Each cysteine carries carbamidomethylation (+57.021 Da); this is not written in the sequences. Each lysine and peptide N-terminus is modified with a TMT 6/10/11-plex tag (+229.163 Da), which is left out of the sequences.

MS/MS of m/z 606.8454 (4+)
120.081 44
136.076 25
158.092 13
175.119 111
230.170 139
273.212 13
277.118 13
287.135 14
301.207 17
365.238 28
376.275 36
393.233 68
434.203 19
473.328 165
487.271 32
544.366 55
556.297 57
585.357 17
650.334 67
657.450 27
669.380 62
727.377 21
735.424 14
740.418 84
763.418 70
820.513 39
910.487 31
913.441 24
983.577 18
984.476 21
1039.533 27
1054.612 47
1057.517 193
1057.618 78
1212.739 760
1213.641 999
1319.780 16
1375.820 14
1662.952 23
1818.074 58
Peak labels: Imm-Y 136.076; intact tag 230.170; a1 273.212; b1 301.207; y1 376.275; b4 585.357; y8 1375.820
Assignment: AVANYDSVEEGEKVVK, 0.90
Mods: only the fixed ones
Precursor error: +0.4 ppm
Share of listed intensity explained: 7%
From protein: Peroxisomal multifunctional enzyme type 2 (HSD17B4, P51659)
Protein's organism: Homo sapiens

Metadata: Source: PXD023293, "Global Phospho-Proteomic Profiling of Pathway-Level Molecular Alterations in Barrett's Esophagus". The sample analysed here came from Homo sapiens. Experimental condition: material: esophageal biopsy; multiplexed: Barrett's esophagus, paired adjacent normal and non-Barrett's control biopsies. Digestion of the proteins employed trypsin. Instrument | Q Exactive HF-X. The peak lists were processed by MaxQuant, which moves fragments of known charge to their 1+ m/z.